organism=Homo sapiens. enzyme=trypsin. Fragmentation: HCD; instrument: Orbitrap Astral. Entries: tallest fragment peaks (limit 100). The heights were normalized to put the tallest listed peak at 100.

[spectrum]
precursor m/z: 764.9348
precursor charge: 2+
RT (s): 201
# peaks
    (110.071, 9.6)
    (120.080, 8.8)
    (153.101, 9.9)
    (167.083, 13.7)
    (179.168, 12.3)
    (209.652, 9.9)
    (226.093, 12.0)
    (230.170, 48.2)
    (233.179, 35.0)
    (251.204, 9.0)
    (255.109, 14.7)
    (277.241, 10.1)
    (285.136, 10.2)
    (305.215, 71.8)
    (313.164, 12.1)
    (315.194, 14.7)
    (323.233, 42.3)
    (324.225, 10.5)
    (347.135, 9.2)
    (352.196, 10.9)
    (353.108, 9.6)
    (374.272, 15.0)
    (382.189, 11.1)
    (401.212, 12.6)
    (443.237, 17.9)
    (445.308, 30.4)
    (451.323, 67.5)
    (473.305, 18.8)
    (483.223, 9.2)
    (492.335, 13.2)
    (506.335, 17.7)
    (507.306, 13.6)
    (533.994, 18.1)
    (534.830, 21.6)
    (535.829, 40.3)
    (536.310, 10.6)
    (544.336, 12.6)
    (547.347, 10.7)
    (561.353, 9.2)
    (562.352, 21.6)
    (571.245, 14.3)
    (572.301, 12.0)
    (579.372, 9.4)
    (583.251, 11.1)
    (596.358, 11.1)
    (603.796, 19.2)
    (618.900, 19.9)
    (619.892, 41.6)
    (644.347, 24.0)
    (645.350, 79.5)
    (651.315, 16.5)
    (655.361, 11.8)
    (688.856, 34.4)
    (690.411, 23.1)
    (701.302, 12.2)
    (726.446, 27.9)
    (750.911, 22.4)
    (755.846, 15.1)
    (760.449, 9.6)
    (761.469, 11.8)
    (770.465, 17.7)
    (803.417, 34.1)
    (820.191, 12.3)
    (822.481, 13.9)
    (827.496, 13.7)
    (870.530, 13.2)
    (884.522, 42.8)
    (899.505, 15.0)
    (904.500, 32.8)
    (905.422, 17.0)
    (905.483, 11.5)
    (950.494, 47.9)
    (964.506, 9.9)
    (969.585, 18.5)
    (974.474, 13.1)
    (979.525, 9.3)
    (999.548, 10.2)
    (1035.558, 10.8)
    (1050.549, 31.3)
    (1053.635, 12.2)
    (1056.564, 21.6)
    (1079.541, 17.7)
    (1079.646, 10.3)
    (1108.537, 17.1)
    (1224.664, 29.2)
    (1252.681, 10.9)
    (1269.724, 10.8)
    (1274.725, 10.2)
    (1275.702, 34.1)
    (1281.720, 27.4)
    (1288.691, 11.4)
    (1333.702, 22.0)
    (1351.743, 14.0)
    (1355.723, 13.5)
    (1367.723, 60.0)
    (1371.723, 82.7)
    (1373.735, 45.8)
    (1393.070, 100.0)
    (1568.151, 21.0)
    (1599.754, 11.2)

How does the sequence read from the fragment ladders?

Since the precursor at m/z 764.9348 has charge 2+, its neutral mass is 1527.855 Da.

Starting from water plus a proton (19.018), the y series reads from the C-terminus:
y1 451.323: +432.305 = K(+304.21)
y2 579.372: +128.049 = Q
y3 726.446: +147.074 = F
y4 827.496: +101.050 = T
y5 884.522: +57.026 = G
y6 999.548: +115.026 = D
y7 1056.564: +57.016 = G
Between the last y ion and the whole peptide (MH+): 472.30 = maybe A + P, after taking off the terminal +304.21; order not shown

For the b series, read from the N-terminus and start from a proton (1.007):
b2 473.305: +472.298 = maybe A + P, after taking off the terminal +304.21; order not shown
b4 645.350: +172.045 = maybe D + G; order not shown
b6 803.417: +158.067 = maybe A + S, or G + T; order not shown
b7 950.494: +147.077 = F
From the last b ion to the whole peptide (MH+, less water): 560.36 = maybe K(+304.21) + Q; order not shown

What the steps support is <472.298>GDGTFQK(tmtpro); they leave the rest open.

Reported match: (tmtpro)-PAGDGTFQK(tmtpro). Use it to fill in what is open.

472.298 Da is (tmtpro)-PA, whose residues add up to 472.297.
The peptide's calculated mass is 1527.854 Da.

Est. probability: 0.99
Fragment annotation: 451.32 = y1, 579.37 = y2, 726.45 = y3, 827.50 = y4, 884.52 = y5, 999.55 = y6, 1056.56 = y7, 473.31 = b2, 645.35 = b4, 803.42 = b6, 950.49 = b7, 562.35 = y2-NH3, 374.27 = a1, 445.31 = a2, 120.08 = immonium F, 305.22 = tag ion